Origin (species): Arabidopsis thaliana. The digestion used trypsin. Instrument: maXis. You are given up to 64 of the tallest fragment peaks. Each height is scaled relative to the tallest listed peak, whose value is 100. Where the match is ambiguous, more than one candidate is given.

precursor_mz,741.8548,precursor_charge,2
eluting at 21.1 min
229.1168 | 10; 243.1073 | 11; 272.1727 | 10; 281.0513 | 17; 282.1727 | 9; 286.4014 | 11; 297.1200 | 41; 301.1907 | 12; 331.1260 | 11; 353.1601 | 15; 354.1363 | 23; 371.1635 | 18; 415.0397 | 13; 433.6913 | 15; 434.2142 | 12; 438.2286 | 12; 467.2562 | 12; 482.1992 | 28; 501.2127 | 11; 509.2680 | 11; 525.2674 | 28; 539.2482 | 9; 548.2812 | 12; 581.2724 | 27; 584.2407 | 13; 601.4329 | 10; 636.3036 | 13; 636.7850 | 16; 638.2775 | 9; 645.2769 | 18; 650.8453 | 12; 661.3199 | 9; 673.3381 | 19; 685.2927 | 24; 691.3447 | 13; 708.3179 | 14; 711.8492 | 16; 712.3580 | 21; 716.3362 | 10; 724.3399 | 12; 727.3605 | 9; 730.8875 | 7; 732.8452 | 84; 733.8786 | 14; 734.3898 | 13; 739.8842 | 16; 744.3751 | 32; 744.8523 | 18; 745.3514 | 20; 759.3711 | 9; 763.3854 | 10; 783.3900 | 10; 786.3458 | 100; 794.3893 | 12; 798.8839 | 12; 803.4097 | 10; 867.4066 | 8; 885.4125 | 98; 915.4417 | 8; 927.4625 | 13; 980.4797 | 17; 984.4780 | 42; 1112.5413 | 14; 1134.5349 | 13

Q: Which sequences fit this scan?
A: QGQGQVVTC[Carbamidomethyl]SGAYK [0.99]

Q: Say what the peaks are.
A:
438.2286 y4
525.2674 y5 +S
685.2927 y6 +C[Carbamidomethyl]
786.3458 y7 +T
885.4125 y8 +V
984.4780 y9 +V
1112.5413 y10 +Q
371.1635 b4
867.4066 y8-H2O
297.1200 b3-NH3
353.1601 b4-H2O
354.1363 b4-NH3
482.1992 b5-NH3
581.2724 b6-NH3
732.8452 precursor-H2O^2+
243.1073 int GQG

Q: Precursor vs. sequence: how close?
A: Calculated m/z 741.8539 implies an error of +1.2 ppm.

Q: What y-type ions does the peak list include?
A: y4, y5, y6, y7, y8, y9 and y10.